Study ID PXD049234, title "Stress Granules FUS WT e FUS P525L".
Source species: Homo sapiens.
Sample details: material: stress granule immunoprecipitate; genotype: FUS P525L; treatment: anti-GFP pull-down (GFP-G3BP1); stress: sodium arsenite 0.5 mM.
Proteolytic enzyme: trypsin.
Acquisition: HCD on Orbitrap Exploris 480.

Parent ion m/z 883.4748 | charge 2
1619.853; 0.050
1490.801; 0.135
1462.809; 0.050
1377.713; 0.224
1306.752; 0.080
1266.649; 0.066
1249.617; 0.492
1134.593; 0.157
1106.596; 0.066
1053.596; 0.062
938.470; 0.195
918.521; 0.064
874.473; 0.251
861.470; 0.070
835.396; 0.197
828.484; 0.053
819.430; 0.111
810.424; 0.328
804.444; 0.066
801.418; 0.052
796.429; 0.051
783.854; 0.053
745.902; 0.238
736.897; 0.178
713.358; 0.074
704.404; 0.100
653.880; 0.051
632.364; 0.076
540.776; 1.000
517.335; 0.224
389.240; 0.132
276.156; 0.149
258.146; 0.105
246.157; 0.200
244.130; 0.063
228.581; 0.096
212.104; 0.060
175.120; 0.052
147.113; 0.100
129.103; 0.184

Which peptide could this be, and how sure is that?
ASAETPRPQPVDKLEK (99%)

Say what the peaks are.
147.113 [y1+ +K], 276.156 [y2+ +E], 389.240 [y3+ +L], 517.335 [y4+ +K], 632.364 [y5+ +D], 828.484 [y7+ +PV], 1053.596 [y9+ +PQ], 1306.752 [y11+ +PR], 653.880 [y11++], 704.404 [y12++ +T], 804.444 [y14++ +AE], 713.358 [b7+], 938.470 [b9+ +PQ], 1134.593 [b11+ +PV], 1249.617 [b12+ +D], 1377.713 [b13+ +K], 1490.801 [b14+ +L], 745.902 [b14++], 1619.853 [b15+ +E], 129.103 [y1-H2O+], 258.146 [y2-H2O+], 212.104 [b3-H2O+], 736.897 [b14-H2O++], 801.418 [b15-H2O++], 1106.596 [a11+], 1462.809 [a14+], 874.473 [precursor-H2O++], 244.130 [internal DK]

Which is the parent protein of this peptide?
RING finger protein 214 (RNF214, Q8ND24), residues 542 to 557.

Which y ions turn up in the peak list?
y1, y2, y3, y4, y5, y7, y9, y11, y12 and y14.

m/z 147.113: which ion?
The ion observed at m/z 147.113 is y1+. It represents the last residue (K), charge 1+.

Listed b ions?
b7, b9, b11, b12, b13, b14 and b15.